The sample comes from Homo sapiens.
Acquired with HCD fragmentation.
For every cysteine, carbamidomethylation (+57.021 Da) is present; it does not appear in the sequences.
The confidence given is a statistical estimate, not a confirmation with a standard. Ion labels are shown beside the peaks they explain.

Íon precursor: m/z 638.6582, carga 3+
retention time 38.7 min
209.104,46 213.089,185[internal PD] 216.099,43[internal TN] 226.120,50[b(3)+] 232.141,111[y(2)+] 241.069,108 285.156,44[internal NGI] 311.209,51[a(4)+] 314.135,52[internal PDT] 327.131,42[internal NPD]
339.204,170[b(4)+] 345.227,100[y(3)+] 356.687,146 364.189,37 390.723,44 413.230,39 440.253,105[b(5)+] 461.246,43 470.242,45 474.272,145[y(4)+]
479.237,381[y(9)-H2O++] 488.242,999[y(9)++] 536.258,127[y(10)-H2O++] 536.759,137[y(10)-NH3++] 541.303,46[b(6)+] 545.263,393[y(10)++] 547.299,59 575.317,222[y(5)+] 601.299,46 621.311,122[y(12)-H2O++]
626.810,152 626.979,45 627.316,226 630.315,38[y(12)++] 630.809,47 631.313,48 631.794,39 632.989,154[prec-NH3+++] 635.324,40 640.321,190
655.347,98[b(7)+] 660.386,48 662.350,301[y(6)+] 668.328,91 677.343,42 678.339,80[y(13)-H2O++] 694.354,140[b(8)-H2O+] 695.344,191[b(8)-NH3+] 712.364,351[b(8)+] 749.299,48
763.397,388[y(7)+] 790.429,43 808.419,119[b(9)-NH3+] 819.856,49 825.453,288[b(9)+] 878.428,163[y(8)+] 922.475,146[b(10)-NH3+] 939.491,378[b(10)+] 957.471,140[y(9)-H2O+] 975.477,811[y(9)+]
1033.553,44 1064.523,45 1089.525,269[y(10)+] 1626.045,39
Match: PGALTTNGINPDTSTEIGR [almost certain, 99%]
Mods: none; Molecular formula: C79H132N24O31; Calculated monoisotopic mass: 1912.9490 Da; Precursor mass error: +2.0 ppm; Share of listed intensity explained: 80%; Source protein: Trafficking protein particle complex subunit 9 (TRAPPC9, Q96Q05); Observed mass: 1912.953 Da